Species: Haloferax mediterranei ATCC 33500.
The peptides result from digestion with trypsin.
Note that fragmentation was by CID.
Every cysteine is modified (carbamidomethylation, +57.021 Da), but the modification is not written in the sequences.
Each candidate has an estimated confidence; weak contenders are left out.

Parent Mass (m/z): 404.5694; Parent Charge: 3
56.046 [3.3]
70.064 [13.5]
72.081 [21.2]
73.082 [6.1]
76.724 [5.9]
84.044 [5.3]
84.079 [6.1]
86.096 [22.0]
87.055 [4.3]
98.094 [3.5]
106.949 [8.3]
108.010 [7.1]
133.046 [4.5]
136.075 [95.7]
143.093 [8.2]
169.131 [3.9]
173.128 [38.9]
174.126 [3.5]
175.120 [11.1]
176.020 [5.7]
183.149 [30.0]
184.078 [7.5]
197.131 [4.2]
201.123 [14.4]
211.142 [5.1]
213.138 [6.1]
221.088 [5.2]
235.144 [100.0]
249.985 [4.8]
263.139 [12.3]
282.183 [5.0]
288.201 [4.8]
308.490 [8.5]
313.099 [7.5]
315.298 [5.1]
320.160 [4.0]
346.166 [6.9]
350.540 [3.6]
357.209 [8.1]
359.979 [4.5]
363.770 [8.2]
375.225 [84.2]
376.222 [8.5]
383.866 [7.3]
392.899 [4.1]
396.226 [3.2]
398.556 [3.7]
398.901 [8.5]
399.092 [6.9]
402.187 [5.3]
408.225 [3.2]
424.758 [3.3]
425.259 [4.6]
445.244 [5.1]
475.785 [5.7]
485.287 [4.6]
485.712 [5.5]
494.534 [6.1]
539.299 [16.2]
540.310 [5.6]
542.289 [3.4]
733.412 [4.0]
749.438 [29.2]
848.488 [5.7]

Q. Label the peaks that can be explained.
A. 175.120: y1, 425.259: y3, 213.138: y3^2, 539.299: y4, 749.438: y6, 375.225: y6^2, 424.758: y7^2, 263.139: b2, 445.244: b4-18, 542.289: b5-18, 235.144: a2, 173.128: int(VT-28), 183.149: int(PL-28), 201.123: int(VT), 211.142: int(PL), 70.064: imm. P, 72.081: imm. V, 86.096: imm. L/I, 87.055: imm. N, 136.075: imm. Y

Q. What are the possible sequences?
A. YVTVPLNIHR 95%

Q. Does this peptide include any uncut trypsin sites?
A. Count: 0.

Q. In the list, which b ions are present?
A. b2.

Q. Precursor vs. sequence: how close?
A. Using the theoretical m/z of 404.5680, one obtains an error of +3.4 ppm.

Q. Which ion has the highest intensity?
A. For m/z 235.144, the assignment is a2: the first 2 residues (YV), charge 1+, minus CO.